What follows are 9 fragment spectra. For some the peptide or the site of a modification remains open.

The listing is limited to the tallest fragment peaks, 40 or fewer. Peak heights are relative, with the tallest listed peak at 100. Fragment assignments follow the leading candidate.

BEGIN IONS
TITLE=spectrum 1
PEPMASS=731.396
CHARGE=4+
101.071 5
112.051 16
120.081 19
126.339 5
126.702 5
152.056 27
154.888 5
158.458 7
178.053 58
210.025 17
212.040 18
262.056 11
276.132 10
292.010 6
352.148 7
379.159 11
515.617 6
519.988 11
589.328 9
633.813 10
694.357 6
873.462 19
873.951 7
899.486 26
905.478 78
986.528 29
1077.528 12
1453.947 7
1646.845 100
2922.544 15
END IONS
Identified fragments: 101.07 [imm. Q]; 120.08 [imm. F]; 276.13 [b2]; 589.33 [b11^2]; 873.46 [y18^2]; 905.48 [y8]; 1077.53 [y10]; 1646.85 [y17]; 2922.54 [parent]
Call: FQQAGHKPVALVGGATGLIGDPSFKAAER
P(correct): 0.60
Measured neutral mass: 2921.555 Da

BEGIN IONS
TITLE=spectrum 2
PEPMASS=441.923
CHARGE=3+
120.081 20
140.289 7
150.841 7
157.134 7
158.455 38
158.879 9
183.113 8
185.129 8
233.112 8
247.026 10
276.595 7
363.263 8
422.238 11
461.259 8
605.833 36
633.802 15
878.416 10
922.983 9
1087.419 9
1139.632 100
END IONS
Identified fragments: 120.08 [imm. F]; 157.13 [a2]; 185.13 [b2]; 461.26 [y7^2]; 605.83 [y10^2]; 1139.63 [y9]
Call: LAAFIYNLSRR
P(correct): 0.90
Elemental formula: C61H98N18O15
Monoisotopic mass: 1322.7459 Da
Protein's organism: Escherichia coli
Measured neutral mass: 1322.747 Da

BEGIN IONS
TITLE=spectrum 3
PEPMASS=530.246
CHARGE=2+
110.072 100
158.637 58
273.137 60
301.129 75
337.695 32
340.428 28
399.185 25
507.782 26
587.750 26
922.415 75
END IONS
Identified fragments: 110.07 [imm. H]; 273.14 [a2]; 301.13 [b2]; 922.42 [y7]
Call: HYQTEPER
P(correct): 0.90
Elemental formula: C45H66N14O16
Monoisotopic mass: 1058.4781 Da
Protein's organism: Escherichia coli
Measured neutral mass: 1058.477 Da

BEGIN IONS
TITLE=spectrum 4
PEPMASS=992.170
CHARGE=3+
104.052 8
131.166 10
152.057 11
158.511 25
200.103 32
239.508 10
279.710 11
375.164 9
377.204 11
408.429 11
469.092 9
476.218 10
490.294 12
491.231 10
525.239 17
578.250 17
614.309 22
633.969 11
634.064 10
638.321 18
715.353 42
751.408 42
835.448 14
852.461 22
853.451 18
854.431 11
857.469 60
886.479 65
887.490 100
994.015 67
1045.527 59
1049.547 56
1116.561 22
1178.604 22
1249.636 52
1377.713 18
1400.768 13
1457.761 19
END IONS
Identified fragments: 104.05 [imm. M]; 375.16 [PGYG internal]; 377.20 [y3]; 490.29 [y4]; 525.24 [b5]; 638.32 [b6]; 751.41 [b7]; 852.46 [b8]; 886.48 [y8]; 1049.55 [y9]; 1178.60 [b23^2]
Call: NSHSVIITPGYGMAVAQAQYPVAEITEK
P(correct): 0.90
Elemental formula: C132H208N34O42S
Monoisotopic mass: 2973.4906 Da
Protein's organism: Escherichia coli
Measured neutral mass: 2973.488 Da

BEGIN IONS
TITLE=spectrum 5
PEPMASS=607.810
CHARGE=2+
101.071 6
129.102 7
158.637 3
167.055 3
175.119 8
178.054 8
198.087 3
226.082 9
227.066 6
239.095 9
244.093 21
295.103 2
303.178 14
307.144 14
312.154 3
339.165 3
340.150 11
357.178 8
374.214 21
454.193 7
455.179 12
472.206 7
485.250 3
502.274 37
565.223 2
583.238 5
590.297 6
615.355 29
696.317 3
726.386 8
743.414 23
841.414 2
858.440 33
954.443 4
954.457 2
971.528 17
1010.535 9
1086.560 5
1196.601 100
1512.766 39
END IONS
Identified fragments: 101.07 [a1]; 175.12 [y1]; 226.08 [b2-H2O]; 227.07 [b2-NH3]; 244.09 [b2]; 303.18 [y3]; 339.17 [b3-H2O]; 340.15 [b3-NH3]; 357.18 [b3]; 374.21 [y4]; 454.19 [b4-H2O]; 455.18 [b4-NH3]; 472.21 [b4]; 485.25 [y5-NH3]; 502.27 [y5]; 583.24 [b5-NH3]; 615.36 [y6]; 696.32 [b6-NH3]; 726.39 [y7-NH3]; 743.41 [y7]; 841.41 [b7]; 858.44 [y8]; 971.53 [y9]; 1086.56 [y10]
Call: QDLDQLQAGAR
P(correct): 0.99
Elemental formula: C49H83N17O19
Monoisotopic mass: 1213.6051 Da
Protein's organism: Escherichia coli
Measured neutral mass: 1213.605 Da

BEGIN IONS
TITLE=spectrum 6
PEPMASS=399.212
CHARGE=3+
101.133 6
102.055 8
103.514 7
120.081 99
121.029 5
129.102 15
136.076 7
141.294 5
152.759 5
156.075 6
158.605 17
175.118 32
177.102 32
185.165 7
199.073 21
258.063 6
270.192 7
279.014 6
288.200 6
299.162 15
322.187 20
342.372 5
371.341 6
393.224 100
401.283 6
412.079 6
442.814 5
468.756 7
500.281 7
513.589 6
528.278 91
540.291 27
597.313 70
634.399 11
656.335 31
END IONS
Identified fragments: 102.06 [imm. E]; 120.08 [imm. F]; 175.12 [y1]; 270.19 [b2]; 299.16 [y5^2]; 322.19 [y2]; 393.22 [y3]; 500.28 [a4]; 528.28 [b4]; 540.29 [y4]; 597.31 [y5]; 656.34 [b6]
Call: RLEEAGFAFR
P(correct): 0.99
Elemental formula: C54H82N16O15
Monoisotopic mass: 1194.6146 Da
Protein's organism: Escherichia coli
Measured neutral mass: 1194.614 Da

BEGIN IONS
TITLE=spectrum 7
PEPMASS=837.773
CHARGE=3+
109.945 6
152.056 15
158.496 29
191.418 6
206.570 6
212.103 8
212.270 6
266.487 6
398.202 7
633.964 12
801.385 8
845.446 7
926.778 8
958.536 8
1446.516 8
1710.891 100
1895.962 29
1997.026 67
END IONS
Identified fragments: 398.20 [b4-H2O]; 845.45 [y7]; 958.54 [y8]; 1710.89 [y15]; 1895.96 [y17]; 1997.03 [y18]
Call: SVQTVTGQPDVDQVVLDEAIKNR
P(correct): 0.60
Measured neutral mass: 2510.297 Da

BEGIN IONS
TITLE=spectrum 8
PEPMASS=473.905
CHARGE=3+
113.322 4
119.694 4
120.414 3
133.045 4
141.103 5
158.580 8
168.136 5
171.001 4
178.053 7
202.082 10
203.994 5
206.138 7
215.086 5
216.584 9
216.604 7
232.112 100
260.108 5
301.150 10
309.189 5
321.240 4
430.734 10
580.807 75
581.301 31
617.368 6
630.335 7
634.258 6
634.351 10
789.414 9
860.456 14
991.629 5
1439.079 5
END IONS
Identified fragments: 133.05 [a1]; 202.08 [SN internal]; 232.11 [a2]; 260.11 [b2]; 301.15 [VSN internal]; 309.19 [y5^2]; 430.73 [y8^2]; 580.81 [y11^2]; 617.37 [y5]; 630.34 [y12^2]; 789.41 [y7]; 860.46 [y8]
Call: C[+57.0215]VSNVAGDGEKRK
P(correct): 0.90
Elemental formula: C56H98N20O21S
Monoisotopic mass: 1418.6936 Da
Protein's organism: Escherichia coli
Measured neutral mass: 1418.693 Da

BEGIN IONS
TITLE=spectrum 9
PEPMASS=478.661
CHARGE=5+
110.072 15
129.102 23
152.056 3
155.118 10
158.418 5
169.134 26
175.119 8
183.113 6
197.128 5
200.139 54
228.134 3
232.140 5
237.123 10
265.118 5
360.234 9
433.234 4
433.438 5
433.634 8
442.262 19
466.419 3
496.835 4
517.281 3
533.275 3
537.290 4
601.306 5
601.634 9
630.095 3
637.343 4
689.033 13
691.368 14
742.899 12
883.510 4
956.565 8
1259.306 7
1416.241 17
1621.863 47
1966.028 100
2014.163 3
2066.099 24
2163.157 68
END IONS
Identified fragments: 110.07 [imm. H]; 169.13 [PV-CO internal]; 175.12 [y1]; 197.13 [PV internal]; 200.14 [a2]; 228.13 [b2]; 433.23 [y21^5]; 433.44 [y21^5 M+1]; 433.63 [y21^5 M+2]; 442.26 [y9^2]; 689.03 [y20^3]; 742.90 [y14^2]; 883.51 [y9]; 1621.86 [y15]; 1966.03 [y19]
Call: NIPVGSTVHNVEMKPGKGGQLAR
P(correct): 0.90
Elemental formula: C102H173N33O31S
Monoisotopic mass: 2388.2696 Da
Protein's organism: Escherichia coli
Measured neutral mass: 2388.269 Da

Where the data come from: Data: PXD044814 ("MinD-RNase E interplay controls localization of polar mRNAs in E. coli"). Sample from Escherichia coli. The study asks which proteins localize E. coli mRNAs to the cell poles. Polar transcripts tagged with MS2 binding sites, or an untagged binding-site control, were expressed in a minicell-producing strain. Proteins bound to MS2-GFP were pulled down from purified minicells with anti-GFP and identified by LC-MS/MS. The protease here was trypsin. MS/MS acquired on Q Exactive Plus. These are deconvoluted peaks, so an ion of higher charge, the precursor included, can appear at its 1+ m/z.